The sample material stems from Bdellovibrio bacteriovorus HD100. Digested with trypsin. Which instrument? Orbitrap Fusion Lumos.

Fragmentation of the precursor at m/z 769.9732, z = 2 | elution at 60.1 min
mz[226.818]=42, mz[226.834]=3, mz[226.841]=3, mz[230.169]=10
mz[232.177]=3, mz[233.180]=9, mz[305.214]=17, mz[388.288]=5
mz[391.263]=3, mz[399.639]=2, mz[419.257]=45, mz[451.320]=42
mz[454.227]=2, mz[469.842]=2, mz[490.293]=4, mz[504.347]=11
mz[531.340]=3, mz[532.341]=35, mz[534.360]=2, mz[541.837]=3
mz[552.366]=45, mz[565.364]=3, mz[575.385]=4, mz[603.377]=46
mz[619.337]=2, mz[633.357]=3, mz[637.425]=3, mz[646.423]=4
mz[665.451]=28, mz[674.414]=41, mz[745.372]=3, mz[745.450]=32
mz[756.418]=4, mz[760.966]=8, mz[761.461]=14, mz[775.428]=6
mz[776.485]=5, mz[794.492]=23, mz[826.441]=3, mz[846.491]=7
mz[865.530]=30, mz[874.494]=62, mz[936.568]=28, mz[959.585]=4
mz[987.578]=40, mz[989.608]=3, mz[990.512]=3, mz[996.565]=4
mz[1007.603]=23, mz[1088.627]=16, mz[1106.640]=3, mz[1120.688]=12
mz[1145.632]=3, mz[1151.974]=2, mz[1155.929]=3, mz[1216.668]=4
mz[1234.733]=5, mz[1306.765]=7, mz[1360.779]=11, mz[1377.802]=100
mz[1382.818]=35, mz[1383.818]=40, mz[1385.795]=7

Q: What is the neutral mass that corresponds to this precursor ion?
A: Evaluating 2 × (m/z − 1.00728) gives 1537.932 Da.

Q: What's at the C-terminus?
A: Lysine, written K.

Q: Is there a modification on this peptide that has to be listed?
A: Yes. Mods: a TMTpro tag on the N-terminus and a TMTpro tag on K9.

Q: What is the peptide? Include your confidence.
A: (+304.21)-NLAAAEITK(+304.21)
How sure: confident, 99%
Competing matches: none in contention

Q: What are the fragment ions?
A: b6 874.494 | b3 603.377 | b1 419.257 | y2 552.366 | y1 451.320 | b4 674.414 | b7 987.578 | b2 532.341 | b5 745.450 | y5 865.530 | y6 936.568 | y3 665.451 | y4 794.492 | y7 1007.603 | whole tag 305.214 | b8 1088.627 | p-NH3 2+ 761.461 | y8 1120.688 | a2 504.347 | p-H2O 2+ 760.966 | y4-H2O 776.485 | a3 575.385 | a7 959.585 | a4 646.423 | a1 391.263 | y2-H2O 534.360

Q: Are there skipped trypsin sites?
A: The peptide contains none.

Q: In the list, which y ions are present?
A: y1, y2, y3, y4, y5, y6, y7 and y8.

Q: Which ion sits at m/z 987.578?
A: m/z 987.578 is due to b7, that is, the first 7 residues (NLAAAEI), charge 1+.